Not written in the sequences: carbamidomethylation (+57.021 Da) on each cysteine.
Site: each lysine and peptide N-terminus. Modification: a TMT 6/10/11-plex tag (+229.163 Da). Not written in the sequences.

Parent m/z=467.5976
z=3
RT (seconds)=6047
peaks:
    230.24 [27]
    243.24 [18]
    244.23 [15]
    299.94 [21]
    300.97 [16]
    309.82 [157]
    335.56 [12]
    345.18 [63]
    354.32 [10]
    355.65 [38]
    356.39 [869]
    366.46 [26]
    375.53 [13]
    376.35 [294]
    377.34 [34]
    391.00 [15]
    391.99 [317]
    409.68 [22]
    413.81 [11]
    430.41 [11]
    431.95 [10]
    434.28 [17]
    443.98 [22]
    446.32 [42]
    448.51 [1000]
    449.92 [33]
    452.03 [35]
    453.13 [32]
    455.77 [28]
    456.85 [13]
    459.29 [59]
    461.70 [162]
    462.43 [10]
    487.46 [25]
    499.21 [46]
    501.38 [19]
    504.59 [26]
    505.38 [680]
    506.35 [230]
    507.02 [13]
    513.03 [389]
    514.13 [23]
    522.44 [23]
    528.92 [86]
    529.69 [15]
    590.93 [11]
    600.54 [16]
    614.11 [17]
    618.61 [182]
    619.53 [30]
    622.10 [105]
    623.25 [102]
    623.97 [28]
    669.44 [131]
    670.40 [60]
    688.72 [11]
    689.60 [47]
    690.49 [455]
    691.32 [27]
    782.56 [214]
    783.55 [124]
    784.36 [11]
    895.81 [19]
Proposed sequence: FQDYIEK 95%
Mods: only the fixed ones; Elemental formula: C60[13C]8H103N11[15N]2O18; Calculated mass: 1399.7753 Da; Mass error: -3.1 ppm; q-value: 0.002; Precursor neutral mass: 1399.771 Da; Residues the ladder does not order: Q2-Y4, I5-E6
Interpreted peaks: 448.51 (b5^2 or y5^2); 505.38 (y2 or b2); 513.03 (y6^2); 376.35 (y1); 618.61 (y3); 461.70 (precursor-H2O^3); 309.82 (y3^2); 377.34 (b1); 619.53 (y3 M+1)

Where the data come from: This one is from Mus musculus. Sample details: strain: Diversity Outbred; material: heart; mixed in run: 10 mice of ages 6, 12 and 18 months, both sexes. Proteins were proteolysed with trypsin. Which instrument and fragmentation? Orbitrap Fusion and CID. Low-resolution MS/MS; allow 0.5 m/z on fragment masses.